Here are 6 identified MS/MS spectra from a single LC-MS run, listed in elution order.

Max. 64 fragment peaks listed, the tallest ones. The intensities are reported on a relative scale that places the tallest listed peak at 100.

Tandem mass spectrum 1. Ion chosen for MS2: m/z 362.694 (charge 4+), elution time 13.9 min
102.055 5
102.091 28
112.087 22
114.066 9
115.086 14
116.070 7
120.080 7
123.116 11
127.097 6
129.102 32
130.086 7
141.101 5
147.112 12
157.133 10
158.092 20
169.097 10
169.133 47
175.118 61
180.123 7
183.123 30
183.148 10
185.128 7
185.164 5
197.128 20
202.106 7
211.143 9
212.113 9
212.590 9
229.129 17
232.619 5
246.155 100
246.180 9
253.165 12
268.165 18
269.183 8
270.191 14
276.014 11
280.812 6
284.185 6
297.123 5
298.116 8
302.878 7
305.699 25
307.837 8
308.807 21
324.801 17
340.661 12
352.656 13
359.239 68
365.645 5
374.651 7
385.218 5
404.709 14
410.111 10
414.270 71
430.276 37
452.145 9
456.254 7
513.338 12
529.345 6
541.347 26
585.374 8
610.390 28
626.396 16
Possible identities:
  LREELKPVALAR, carrying an iron(III) ion in place of three protons (+52.911 Da) at an undetermined site (90%)
Protein match: Lipoamide acyltransferase component of branched-chain alpha-keto acid dehydrogenase complex, mitochondrial (Dbt, P53395)
Species: Mus musculus
Precursor neutral mass: 1446.747 Da
Ions assigned: immonium E = 102.055, immonium R-NH3 = 112.087, y1-NH3+ = 158.092, y1+ = 175.118, y3++ = 180.123, y2-NH3+ = 229.129, y2+ = 246.155, b2-NH3+ = 253.165, internal PVA = 268.165, b2+ = 270.191, y3+ = 359.239, y4+ = 430.276, b3+ = 452.145, y5+ = 529.345, y6+ = 626.396

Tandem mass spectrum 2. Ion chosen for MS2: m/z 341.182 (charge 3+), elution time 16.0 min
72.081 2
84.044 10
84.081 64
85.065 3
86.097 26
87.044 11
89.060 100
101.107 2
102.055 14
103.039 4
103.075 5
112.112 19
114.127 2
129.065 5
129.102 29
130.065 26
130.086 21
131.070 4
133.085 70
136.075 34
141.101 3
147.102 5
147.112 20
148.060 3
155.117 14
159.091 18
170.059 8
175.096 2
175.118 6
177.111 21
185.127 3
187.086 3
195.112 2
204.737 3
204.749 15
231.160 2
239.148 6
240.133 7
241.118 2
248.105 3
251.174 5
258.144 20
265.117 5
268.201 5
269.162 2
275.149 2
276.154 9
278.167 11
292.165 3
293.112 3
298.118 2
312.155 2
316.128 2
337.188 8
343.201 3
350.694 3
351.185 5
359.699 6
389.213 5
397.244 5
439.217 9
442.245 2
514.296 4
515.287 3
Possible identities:
  (+26.02)-IKEWYEK (85%)
Explained intensity: 43%
Backbone bonds with an ion: 5 of 6
Precursor neutral mass: 1020.524 Da
Residues whose order the peaks leave open: I1-K2
Ions assigned: immonium E-H2O = 84.044, immonium K-NH3 = 84.081, immonium L/I = 86.097, immonium K = 101.107, immonium E = 102.055, a1+ = 112.112, y1-H2O+ = 129.102, y1-NH3+ = 130.086, immonium Y = 136.075, y1+ = 147.112, immonium W = 159.091, b2-NH3+ = 251.174, y2-H2O+ = 258.144, b2+ = 268.201, y2+ = 276.154, b4++ = 292.165, b3+ = 397.244, y3+ = 439.217

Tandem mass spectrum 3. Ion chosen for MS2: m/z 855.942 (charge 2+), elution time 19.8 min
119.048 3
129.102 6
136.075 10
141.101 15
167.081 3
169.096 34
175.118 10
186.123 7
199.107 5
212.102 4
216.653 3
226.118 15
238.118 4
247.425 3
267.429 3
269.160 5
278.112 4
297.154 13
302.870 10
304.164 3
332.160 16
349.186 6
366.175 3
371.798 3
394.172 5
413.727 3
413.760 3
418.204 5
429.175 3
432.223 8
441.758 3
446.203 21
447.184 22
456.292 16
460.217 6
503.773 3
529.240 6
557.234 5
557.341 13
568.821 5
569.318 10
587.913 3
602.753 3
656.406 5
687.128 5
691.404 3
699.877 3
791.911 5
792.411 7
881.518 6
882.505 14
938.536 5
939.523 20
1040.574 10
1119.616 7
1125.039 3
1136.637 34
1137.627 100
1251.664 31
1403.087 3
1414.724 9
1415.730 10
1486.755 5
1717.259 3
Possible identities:
  GAPAYNPTGPQ(+0.98)VTPLAR (95%)
Chemical formula: C76H119N21O24
Explained intensity: 70%
Backbone bonds with an ion: 12 of 16
Protein match: LIM domain-binding protein 3 (Ldb3, Q9JKS4)
Species: Mus musculus
Precursor neutral mass: 1709.869 Da
Residues whose order the peaks leave open: G1-A2, P10-Q11, P14-A16
Ions assigned: immonium Y = 136.075, internal AP-CO = 141.101, internal AP = 169.096, y1+ = 175.118, internal PT = 199.107, internal NP = 212.102, b3+ = 226.118, a4+ = 269.160, internal YN = 278.112, b4+ = 297.154, internal PAY = 332.160, a5+ = 432.223, y8++ = 441.758, internal PAYN = 446.203, y4+ = 456.292, b5+ = 460.217, b6-NH3+ = 557.234, y5+ = 557.341, y11++ = 569.318, y6+ = 656.406, y15++ = 791.911, y15++ isotope = 792.411, y8+ = 882.505, y9+ = 939.523, y10+ = 1040.574, y11-H2O+ = 1119.616, y11+ = 1137.627, y12+ = 1251.664, y13+ = 1414.724, y13+ isotope = 1415.730

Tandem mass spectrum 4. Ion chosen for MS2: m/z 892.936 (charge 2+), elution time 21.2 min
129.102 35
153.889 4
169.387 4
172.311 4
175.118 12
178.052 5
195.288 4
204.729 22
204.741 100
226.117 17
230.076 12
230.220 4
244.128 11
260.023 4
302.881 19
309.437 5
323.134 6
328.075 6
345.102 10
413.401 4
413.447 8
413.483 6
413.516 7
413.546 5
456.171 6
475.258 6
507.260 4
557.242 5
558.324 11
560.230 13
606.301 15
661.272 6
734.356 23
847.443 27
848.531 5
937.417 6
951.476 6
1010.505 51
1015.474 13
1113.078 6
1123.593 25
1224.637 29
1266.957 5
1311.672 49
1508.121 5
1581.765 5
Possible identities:
  DNDKSTLYLQMSNVR as its M+1 isotope (99%)
Chemical formula: C74H122N22O27S
Explained intensity: 48%
Backbone bonds with an ion: 11 of 14
Precursor neutral mass: 1783.857 Da (M+1 peak)
Residues whose order the peaks leave open: D1-N2, S12-V14
Ions assigned: y1+ = 175.118, b2+ = 230.076, internal DK = 244.128, b3-NH3+ = 328.075, b3+ = 345.102, b4-NH3+ = 456.171, y4+ = 475.258, b5+ = 560.230, y5+ = 606.301, b6+ = 661.272, y6+ = 734.356, y7+ = 847.443, b8+ = 937.417, y8+ = 1010.505, y9+ = 1123.593, y10+ = 1224.637, y11+ = 1311.672

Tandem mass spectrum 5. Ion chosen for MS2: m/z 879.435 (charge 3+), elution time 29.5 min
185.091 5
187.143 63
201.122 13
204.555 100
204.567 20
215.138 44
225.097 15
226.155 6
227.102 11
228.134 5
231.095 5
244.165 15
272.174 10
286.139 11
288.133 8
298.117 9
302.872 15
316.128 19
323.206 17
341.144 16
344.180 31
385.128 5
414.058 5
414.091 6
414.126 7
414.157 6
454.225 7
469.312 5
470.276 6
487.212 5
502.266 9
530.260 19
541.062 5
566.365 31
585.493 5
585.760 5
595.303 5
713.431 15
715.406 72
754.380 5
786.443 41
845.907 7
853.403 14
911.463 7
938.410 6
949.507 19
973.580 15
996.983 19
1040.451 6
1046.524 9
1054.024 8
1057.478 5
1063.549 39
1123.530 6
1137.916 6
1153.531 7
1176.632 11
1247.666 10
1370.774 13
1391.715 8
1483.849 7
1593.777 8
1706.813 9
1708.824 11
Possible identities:
  TLEWIGDINSDGSAINYAPSIKDR as its M+1 isotope (95%)
Chemical formula: C115H179N31O40
Explained intensity: 50%
Backbone bonds with an ion: 12 of 23
Precursor neutral mass: 2635.283 Da (M+1 peak)
Residues whose order the peaks leave open: T1-L2, G6-N9, S10-D11, G12-S13, P19-R24
Ions assigned: internal PS = 185.091, a2+ = 187.143, internal SI = 201.122, b2+ = 215.138, internal IN = 228.134, internal IGD = 286.139, internal EW-CO = 288.133, internal EW-H2O = 298.117, internal EW = 316.128, b3+ = 344.180, a4+ = 502.266, b4+ = 530.260, y6+ = 715.406, y7+ = 786.443, y16-NH3++ = 845.907, y8+ = 949.507, y19++ = 996.983, y9-NH3+ = 1046.524, y9+ = 1063.549, y10+ = 1176.632, y11+ = 1247.666, y13+ = 1391.715, y15+ = 1593.777

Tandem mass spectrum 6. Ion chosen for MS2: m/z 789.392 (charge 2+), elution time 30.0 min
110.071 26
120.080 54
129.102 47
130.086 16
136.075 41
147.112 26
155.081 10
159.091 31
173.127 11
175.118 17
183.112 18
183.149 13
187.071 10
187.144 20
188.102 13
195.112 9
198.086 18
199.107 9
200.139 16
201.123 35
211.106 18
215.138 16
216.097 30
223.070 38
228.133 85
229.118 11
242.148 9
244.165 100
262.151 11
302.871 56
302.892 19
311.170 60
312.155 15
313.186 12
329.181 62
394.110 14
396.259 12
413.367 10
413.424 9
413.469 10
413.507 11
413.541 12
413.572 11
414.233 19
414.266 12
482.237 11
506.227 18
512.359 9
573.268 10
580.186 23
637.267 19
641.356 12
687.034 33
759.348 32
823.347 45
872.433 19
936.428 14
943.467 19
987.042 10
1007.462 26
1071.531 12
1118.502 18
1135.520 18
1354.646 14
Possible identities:
  INTLQAIWMM(+15.99)DPK as its M+1 isotope (90%)
Chemical formula: C70H113N17O20S2
Explained intensity: 62%
Backbone bonds with an ion: 10 of 12
Protein match: Heat shock protein 75 kDa, mitochondrial (Trap1, Q9CQN1)
Species: Mus musculus
Precursor neutral mass: 1576.769 Da (M+1 peak)
Residues whose order the peaks leave open: I1-N2, M10-D11
Ions assigned: y1-H2O+ = 129.102, y1-NH3+ = 130.086, y1+ = 147.112, immonium W = 159.091, internal TL-CO = 187.144, internal NT-CO = 188.102, internal NT-H2O = 198.086, a2+ = 200.139, b2-NH3+ = 211.106, internal TL = 215.138, internal NT = 216.097, b2+ = 228.133, internal LQ = 242.148, y2+ = 244.165, b3-H2O+ = 311.170, b3-NH3+ = 312.155, internal LQA = 313.186, b3+ = 329.181, internal MM(+15.99)D = 394.110, internal TLQA = 414.233, y4+ = 506.227, y5-CH4SO+ = 573.268, internal WMM(+15.99)D = 580.186, y5+ = 637.267, b6+ = 641.356, y6-CH4SO+ = 759.348, y6+ = 823.347, y7-CH4SO+ = 872.433, y7+ = 936.428, y8-CH4SO+ = 943.467, y8+ = 1007.462, y9-CH4SO+ = 1071.531, y9-NH3+ = 1118.502, y9+ = 1135.520

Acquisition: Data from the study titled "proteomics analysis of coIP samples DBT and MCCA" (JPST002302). The sample originates from Mus musculus. Sample conditions: treatment: anti-DBT antibody pull-down. Protein digestion was performed with trypsin. Peptides were fragmented with HCD and the spectra were recorded on Q Exactive.